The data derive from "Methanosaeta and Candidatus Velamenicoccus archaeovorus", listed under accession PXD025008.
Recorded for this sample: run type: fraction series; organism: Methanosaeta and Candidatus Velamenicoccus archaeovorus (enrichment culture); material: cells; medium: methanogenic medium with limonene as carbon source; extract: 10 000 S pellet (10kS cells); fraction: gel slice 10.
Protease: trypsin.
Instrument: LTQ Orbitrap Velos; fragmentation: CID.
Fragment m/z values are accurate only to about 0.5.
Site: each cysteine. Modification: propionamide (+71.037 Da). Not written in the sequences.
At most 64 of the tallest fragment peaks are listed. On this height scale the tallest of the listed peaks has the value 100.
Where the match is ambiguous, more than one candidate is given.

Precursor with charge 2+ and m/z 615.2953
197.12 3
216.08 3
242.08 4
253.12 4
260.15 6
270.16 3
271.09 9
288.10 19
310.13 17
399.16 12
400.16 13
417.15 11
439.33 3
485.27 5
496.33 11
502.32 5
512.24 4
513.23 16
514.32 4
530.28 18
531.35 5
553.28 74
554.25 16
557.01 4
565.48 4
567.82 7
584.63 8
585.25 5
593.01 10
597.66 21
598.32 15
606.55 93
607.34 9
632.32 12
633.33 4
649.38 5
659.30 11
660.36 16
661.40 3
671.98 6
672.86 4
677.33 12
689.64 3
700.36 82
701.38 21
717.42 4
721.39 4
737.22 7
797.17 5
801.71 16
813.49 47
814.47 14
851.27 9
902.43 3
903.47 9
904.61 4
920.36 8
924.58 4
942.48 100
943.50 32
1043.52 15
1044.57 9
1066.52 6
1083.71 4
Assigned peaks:
260.15: a2+
270.16: b2-H2O+
271.09: b2-NH3+
288.10: b2+
310.13: y2+
399.16: b3-H2O+
400.16: b3-NH3+
417.15: b3+
439.33: y3+
496.33: y4+
502.32: a4+
512.24: b4-H2O+
513.23: b4-NH3+ or y9-H2O++
530.28: b4+
531.35: b4+ iso1
553.28: y5+
554.25: y5+ iso1
606.55: precursor-H2O++
649.38: a5+
659.30: b5-H2O+
677.33: b5+
700.36: y6+
701.38: y6+ iso1
813.49: y7+
814.47: y7+ iso1
902.43: b8-H2O+
920.36: b8+
924.58: y8-H2O+
942.48: y8+
943.50: y8+ iso1
1043.52: y9+
1044.57: y9+ iso1
1066.52: b9-NH3+
Sequences that fit:
1. WTELFGGEYK: secure
Backbone bonds with an ion: 8 of 9